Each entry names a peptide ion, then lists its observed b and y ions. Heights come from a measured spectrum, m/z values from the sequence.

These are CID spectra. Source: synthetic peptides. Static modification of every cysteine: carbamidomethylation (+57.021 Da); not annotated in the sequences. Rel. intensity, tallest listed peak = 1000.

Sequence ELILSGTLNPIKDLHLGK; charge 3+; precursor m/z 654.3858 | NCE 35
[204.134,2] y_2
[227.642,10] y_4++
[243.134,62] b_2
[284.184,6] y_5++
[317.218,6] y_3
[356.218,61] b_3
[454.277,13] y_4
[462.287,2] y_8++
[469.302,27] b_4
[556.334,29] b_5
[567.835,162] y_10++
[613.356,4] b_6
[640.385,3] b_12++
[674.901,42] y_12++
[682.388,12] y_6
[697.898,6] b_13++
[703.412,579] y_13++
[714.403,3] b_7
[746.928,878] y_14++
[754.440,2] b_14++
[803.470,1000] y_15++
[810.483,6] y_7
[822.970,6] b_15++
[827.487,4] b_8
[860.012,409] y_16++
[879.512,6] b_16++
[908.022,6] b_17++
[916.554,4] y_17++
[923.567,5] y_8
[941.530,4] b_9
[1020.620,7] y_9
[1038.583,1] b_10
[1134.663,3] y_10
[1151.667,2] b_11
[1247.747,1] y_11
[1348.795,1] y_12
[1394.789,1] b_13
[1405.816,1] y_13
[1492.848,1] y_14

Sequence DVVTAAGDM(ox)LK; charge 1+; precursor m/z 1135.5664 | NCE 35
[407.232,405] y_3
[415.219,37] b_4
[486.256,99] b_5
[522.259,146] y_4
[557.293,222] b_6
[579.281,621] y_5
[614.314,92] b_7
[650.318,711] y_6
[721.355,506] y_7
[729.341,356] b_8
[822.403,771] y_8
[876.377,487] b_9
[921.471,390] y_9
[989.461,400] b_10
[1020.539,1000] y_10

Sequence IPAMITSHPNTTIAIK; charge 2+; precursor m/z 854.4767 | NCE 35
[260.197,33] y_2
[282.181,19] b_3
[331.234,268] y_3
[413.222,238] b_4
[429.258,10] y_8++
[444.318,58] y_4
[474.752,11] b_9++
[526.306,155] b_5
[531.774,9] b_10++
[541.304,27] y_10++
[545.366,51] y_5
[582.298,49] b_11++
[591.828,51] y_11++
[627.353,89] b_6
[632.821,135] b_12++
[646.413,74] y_6
[648.370,70] y_12++
[689.363,149] b_13++
[713.890,458] y_13++
[714.385,458] b_7
[724.882,460] b_14++
[749.408,230] y_14++
[760.456,90] y_7
[781.424,107] b_15++
[797.935,1000] y_15++
[851.444,2] b_8
[857.509,109] y_8
[948.497,19] b_9
[994.568,974] y_9
[1062.540,41] b_10
[1081.600,542] y_10
[1163.588,36] b_11
[1182.648,753] y_11
[1264.635,94] b_12
[1295.732,248] y_12
[1377.719,218] b_13
[1426.772,85] y_13
[1448.757,317] b_14
[1497.809,101] y_14
[1561.841,216] b_15
[1594.862,13] y_15

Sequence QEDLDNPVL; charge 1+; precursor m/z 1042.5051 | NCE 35
[328.223,124] y_3
[373.135,23] b_3
[442.266,176] y_4
[486.219,41] b_4
[557.293,50] y_5
[601.246,89] b_5
[670.377,109] y_6
[715.289,549] b_6
[785.404,261] y_7
[812.342,90] b_7
[911.411,1000] b_8
[914.447,12] y_8

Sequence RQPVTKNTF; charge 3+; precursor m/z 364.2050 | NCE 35
[143.087,4] b_2++
[166.086,253] y_1
[191.614,104] b_3++
[241.148,925] b_4++
[255.140,2] y_4++
[267.134,38] y_2
[285.167,277] b_2
[291.672,110] b_5++
[305.663,87] y_5++
[355.198,218] y_6++
[355.719,218] b_6++
[381.177,15] y_3
[382.220,62] b_3
[403.724,53] y_7++
[412.741,32] b_7++
[463.264,453] b_8++
[467.753,50] y_8++
[481.288,84] b_4
[509.272,48] y_4
[582.336,4] b_5
[610.320,1000] y_5
[710.431,4] b_6

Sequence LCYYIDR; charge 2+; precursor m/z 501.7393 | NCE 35
[175.119,16] y_1
[274.122,322] b_2
[290.146,38] y_2
[365.182,4] y_5++
[403.230,79] y_3
[437.185,83] b_3
[445.197,142] y_6++
[566.293,241] y_4
[600.249,30] b_4
[713.333,20] b_5
[729.357,1000] y_5
[828.360,19] b_6
[889.387,75] y_6

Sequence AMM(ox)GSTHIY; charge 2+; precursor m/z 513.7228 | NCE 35
[182.081,373] y_1
[203.085,181] b_2
[267.140,4] y_4++
[295.165,413] y_2
[310.656,300] y_5++
[339.166,5] y_6++
[350.120,252] b_3
[407.142,59] b_4
[412.684,1000] y_7++
[423.186,675] b_8++
[432.224,244] y_3
[478.204,291] y_8++
[494.174,62] b_5
[533.272,126] y_4
[595.221,30] b_6
[620.304,382] y_5
[677.325,861] y_6
[732.280,168] b_7
[824.361,995] y_7
[845.364,389] b_8
[955.401,4] y_8

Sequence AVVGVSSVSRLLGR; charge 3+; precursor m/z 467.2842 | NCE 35
[171.113,133] b_2
[173.116,7] y_3++
[175.119,4] y_1
[232.140,13] y_2
[270.181,65] b_3
[307.708,9] y_5++
[327.203,27] b_4
[345.224,18] y_3
[351.224,13] y_6++
[400.759,12] y_7++
[426.271,45] b_5
[444.275,40] y_8++
[458.309,39] y_4
[471.772,2] b_10++
[487.791,111] y_9++
[513.303,14] b_6
[528.314,16] b_11++
[537.325,63] y_10++
[565.836,425] y_11++
[600.335,8] b_7
[613.367,4] b_13++
[614.410,7] y_5
[615.370,1000] y_12++
[664.904,7] y_13++
[699.404,3] b_8
[701.442,1] y_6
[786.436,2] b_9
[887.542,1] y_8
[942.537,2] b_10
[1055.621,1] b_11
[1073.643,1] y_10

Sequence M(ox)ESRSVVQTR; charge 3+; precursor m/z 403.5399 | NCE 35
[175.119,150] y_1
[202.616,112] y_3++
[252.150,271] y_4++
[260.613,126] b_4++
[276.167,558] y_2
[277.085,199] b_2
[301.685,22] y_5++
[304.129,69] b_5++
[353.663,494] b_6++
[364.117,157] b_3
[404.225,10] y_3
[423.251,123] y_7++
[466.767,906] y_8++
[467.227,673] b_8++
[503.294,1000] y_4
[520.218,51] b_4
[531.289,586] y_9++
[602.362,19] y_5
[607.250,29] b_5
[689.394,123] y_6
[706.319,216] b_6
[805.387,33] b_7
[933.446,5] b_8

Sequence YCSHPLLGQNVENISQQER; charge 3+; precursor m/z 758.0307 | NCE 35
[274.600,1] b_4++
[304.162,58] y_2
[323.126,1] b_5++
[324.101,20] b_2
[324.159,20] y_5++
[379.668,6] b_6++
[380.701,4] y_6++
[411.133,8] b_3
[432.220,128] y_3
[436.210,8] b_7++
[437.723,25] y_7++
[464.721,3] b_8++
[502.244,25] y_8++
[528.750,25] b_9++
[548.192,63] b_4
[551.778,31] y_9++
[560.279,153] y_4
[585.772,194] b_10++
[608.799,23] y_10++
[635.306,493] b_11++
[645.245,18] b_5
[647.311,1000] y_5
[672.829,22] y_11++
[699.827,267] b_12++
[701.339,116] y_12++
[760.395,2] y_6
[813.391,825] b_14++
[814.424,267] y_14++
[856.907,143] b_15++
[862.950,99] y_15++
[871.413,104] b_7
[874.438,346] y_7
[920.936,99] b_16++
[928.435,26] b_8
[931.479,10] y_16++
[974.995,38] y_17++
[984.965,153] b_17++
[1003.480,467] y_8
[1049.487,153] b_18++
[1056.493,74] b_9
[1102.549,37] y_9
[1170.536,34] b_10
[1216.592,27] y_10
[1269.604,44] b_11
[1344.650,2] y_11
[1398.647,28] b_12
[1401.672,3] y_12
[1512.690,5] b_13
[1514.756,3] y_13
[1625.774,1] b_14
[1627.840,1] y_14
[1712.806,2] b_15

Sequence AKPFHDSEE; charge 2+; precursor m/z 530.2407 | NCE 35
[200.139,155] b_2
[277.103,12] y_2
[291.163,10] b_5++
[297.192,11] b_3
[348.677,1] b_6++
[364.135,15] y_3
[382.148,9] y_6++
[392.193,5] b_7++
[430.675,49] y_7++
[444.261,33] b_4
[456.714,203] b_8++
[479.162,39] y_4
[494.722,29] y_8++
[581.319,62] b_5
[616.221,72] y_5
[696.346,47] b_6
[763.289,19] y_6
[783.378,36] b_7
[860.342,1000] y_7
[912.421,98] b_8
[988.437,1] y_8